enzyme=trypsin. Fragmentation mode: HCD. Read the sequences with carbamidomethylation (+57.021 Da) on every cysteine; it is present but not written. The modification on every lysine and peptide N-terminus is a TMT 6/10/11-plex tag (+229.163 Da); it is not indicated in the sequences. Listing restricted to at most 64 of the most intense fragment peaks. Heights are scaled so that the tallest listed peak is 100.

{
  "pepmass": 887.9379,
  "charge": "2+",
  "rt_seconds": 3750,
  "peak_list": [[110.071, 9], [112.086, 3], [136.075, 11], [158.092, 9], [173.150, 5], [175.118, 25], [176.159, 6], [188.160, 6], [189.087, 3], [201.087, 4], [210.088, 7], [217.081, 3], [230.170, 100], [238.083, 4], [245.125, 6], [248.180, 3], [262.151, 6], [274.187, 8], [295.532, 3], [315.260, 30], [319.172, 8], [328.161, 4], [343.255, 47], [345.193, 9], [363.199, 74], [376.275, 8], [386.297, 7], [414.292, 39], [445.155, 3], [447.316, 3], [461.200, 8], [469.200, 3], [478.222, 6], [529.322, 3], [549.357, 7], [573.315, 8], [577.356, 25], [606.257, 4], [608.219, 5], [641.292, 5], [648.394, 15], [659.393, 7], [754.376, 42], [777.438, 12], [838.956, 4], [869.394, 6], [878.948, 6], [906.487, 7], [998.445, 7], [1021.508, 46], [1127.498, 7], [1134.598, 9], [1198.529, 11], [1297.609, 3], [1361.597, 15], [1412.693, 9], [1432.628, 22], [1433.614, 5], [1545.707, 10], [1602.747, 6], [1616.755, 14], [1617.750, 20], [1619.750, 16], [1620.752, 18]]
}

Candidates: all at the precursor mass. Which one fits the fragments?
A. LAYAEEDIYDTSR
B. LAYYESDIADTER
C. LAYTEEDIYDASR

A, that is, LAYAEEDIYDTSR. Matching the b and y ions to the spectrum gives 21 for A, 7 for B and 8 for C.

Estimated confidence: very high
Peak identities:
y1: 175.118
y2: 262.151
y3: 363.199
y4: 478.222
y5: 641.292
y6: 754.376
y7: 869.394
y8: 998.445
y9: 1127.498
y10: 1198.529
y11: 1361.597
y12: 1432.628
b1: 343.255
b2: 414.292
b3: 577.356
b4: 648.394
b5: 777.438
b6: 906.487
b7: 1021.508
b8: 1134.598
b10: 1412.693
y1-NH3: 158.092
y2-NH3: 245.125
y3-H2O: 345.193
y4-NH3: 461.200
a1: 315.260
a2: 386.297
a3: 549.357
prec-H2O(2+): 878.948
internal-TS: 189.087
internal-AE: 201.087
internal-DT: 217.081
internal-AEED: 445.155
immonium R-NH3: 112.086
immonium Y: 136.075
tag ion: 230.170